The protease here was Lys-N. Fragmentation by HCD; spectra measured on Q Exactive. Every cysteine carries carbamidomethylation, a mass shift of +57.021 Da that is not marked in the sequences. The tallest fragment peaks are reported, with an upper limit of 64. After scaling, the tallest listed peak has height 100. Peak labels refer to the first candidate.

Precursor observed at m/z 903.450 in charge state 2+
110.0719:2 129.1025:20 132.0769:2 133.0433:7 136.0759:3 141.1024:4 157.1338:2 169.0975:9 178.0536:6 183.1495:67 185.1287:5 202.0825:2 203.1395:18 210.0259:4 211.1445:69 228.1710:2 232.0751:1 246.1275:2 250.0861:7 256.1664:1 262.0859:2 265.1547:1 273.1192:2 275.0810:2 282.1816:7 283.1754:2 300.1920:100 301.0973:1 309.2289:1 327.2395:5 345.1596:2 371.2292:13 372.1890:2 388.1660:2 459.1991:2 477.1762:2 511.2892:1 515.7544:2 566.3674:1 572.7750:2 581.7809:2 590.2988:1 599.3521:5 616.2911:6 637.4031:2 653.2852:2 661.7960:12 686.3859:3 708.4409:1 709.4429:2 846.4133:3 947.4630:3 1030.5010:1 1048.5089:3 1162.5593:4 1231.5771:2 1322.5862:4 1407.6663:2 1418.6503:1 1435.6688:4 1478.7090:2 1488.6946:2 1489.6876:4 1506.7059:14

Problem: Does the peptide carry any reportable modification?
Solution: No, none to report.

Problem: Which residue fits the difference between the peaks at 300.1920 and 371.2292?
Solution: The spacing of 71.0372 matches alanine (A), whose residue mass is 71.0371.

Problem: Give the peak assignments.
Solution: C(cam) immonium at 133.04, internal-AP-CO at 141.10, internal-AP at 169.10, y2-H2O at 185.13, internal-SN at 202.08, y2 at 203.14, b2-NH3 at 211.14, b2 at 228.17, internal-CT at 262.09, internal-SNA at 273.12, internal-NC at 275.08, y3-H2O at 282.18, y3 at 300.19, b3-H2O at 309.23, b3 at 327.24, internal-CLA at 345.16, y4 at 371.23, internal-VSNA at 372.19, internal-NCL at 388.17, internal-NCLA at 459.20, internal-CTTN at 477.18, b5-NH3 at 511.29, b10-H2O++ at 515.75, b11-H2O++ at 572.78, b11++ at 581.78, b6 at 599.35, b12-NH3++ at 653.29, b12++ at 661.80, b7 at 686.39, b8 at 846.41, b9 at 947.46, b10-H2O at 1030.50, b10 at 1048.51, b11 at 1162.56, b12 at 1322.59, a13 at 1407.67, b13-NH3 at 1418.65, b13 at 1435.67, a14 at 1478.71, b14-H2O at 1488.69, b14-NH3 at 1489.69, b14 at 1506.71

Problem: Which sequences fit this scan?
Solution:
* KVVSNASCTTNCLAPLA [confident]

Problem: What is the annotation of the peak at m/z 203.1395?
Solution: Peak at m/z 203.1395, assigned y2: the last 2 residues (LA), charge 1+.

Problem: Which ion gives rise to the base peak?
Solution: The signal at m/z 300.1920 corresponds to y3, namely the last 3 residues (PLA), charge 1+.